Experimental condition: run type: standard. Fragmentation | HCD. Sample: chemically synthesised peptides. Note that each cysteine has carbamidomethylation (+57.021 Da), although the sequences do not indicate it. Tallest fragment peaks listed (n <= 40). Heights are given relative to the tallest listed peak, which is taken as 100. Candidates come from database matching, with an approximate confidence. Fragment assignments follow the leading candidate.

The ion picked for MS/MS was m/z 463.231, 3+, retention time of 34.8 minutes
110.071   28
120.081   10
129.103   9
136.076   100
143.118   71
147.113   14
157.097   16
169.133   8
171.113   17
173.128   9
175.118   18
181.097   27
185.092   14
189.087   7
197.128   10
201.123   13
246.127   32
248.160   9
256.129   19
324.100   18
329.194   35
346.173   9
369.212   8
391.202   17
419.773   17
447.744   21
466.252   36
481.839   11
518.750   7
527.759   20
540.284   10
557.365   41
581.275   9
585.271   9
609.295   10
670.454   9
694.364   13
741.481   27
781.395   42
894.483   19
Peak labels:
y1 175.118
y3 329.194
y4 466.252
y5 581.275
y6 694.364
y7 781.395
y7++ 391.202
y8 894.483
y8++ 447.744
y9++ 527.759
y10++ 609.295
b2 171.113
y9-H2O++ 518.750
a2 143.118
LS-CO internal 173.128
LS internal 201.123
YC internal 324.100
imm H 110.071
imm Y 136.076
Suggested sequence: GLYCLSLDHPGR (confidence 99%)
Modifications: only the fixed ones | Molecular formula: C60H94N18O18S | Theoretical neutral mass: 1386.6714 Da | Backbone bonds with an ion: 9 of 11 | Order not fixed by the main ion series: G1-L2, P10-G11